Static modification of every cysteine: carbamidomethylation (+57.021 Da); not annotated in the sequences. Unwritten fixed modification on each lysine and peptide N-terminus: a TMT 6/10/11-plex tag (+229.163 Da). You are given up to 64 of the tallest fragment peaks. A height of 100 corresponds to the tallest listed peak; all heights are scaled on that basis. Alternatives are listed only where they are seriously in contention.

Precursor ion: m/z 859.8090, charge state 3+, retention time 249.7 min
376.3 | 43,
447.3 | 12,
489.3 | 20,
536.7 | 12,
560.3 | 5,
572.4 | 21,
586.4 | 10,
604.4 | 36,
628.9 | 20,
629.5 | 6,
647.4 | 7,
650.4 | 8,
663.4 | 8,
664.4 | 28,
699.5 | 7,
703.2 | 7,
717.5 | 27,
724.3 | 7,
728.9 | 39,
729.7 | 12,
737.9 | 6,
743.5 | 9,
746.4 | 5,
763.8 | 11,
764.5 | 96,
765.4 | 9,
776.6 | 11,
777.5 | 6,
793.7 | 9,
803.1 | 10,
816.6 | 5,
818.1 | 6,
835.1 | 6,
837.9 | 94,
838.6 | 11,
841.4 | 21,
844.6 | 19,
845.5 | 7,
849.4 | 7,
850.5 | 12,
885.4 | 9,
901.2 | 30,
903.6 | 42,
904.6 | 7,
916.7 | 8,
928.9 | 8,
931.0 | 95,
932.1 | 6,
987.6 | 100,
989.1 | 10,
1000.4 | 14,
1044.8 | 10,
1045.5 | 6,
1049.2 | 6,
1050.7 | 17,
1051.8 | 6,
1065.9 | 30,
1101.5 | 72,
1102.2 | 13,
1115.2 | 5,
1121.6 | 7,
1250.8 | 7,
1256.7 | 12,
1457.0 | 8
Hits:
1) TCATPLQAALAEAFWIDIK 99%
Modifications: only the fixed ones
Monoisotopic mass: 2576.4078 Da
Error: -1.0 ppm
Share of listed intensity explained: 67%
Bond coverage: 11 of 18
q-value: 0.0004
Precursor neutral mass: 2576.405 Da
Peptide ends: one end was not made by the enzyme
Interpreted peaks: 376.3: y1 | 489.3: y2 | 572.4: b9(2+) | 586.4: y3-H2O | 604.4: y3 | 628.9: b10(2+) | 663.4: b4 | 664.4: b11(2+) | 699.5: y4-H2O | 717.5: y4 | 728.9: b12(2+) | 764.5: b13(2+) | 837.9: b14(2+) | 903.6: y5 | 904.6: y5 isotope | 931.0: b15(2+) | 987.6: b16(2+) | 1050.7: y6 | 1051.8: y6 isotope | 1101.5: b18(2+) | 1115.2: y18-H2O(2+) | 1121.6: y7 | 1250.8: y8 | 1256.7: b10

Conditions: The sample comes from Rattus norvegicus. Recorded for this sample: strain: Han Wistar (RjHan:WI); time: 12 weeks on diet; diet: CDAA and CSAA animals mixed in one TMT plex. The proteins underwent trypsin digestion. Acquisition: CID on Orbitrap Fusion Lumos. Fragment m/z values are accurate only to about 0.5.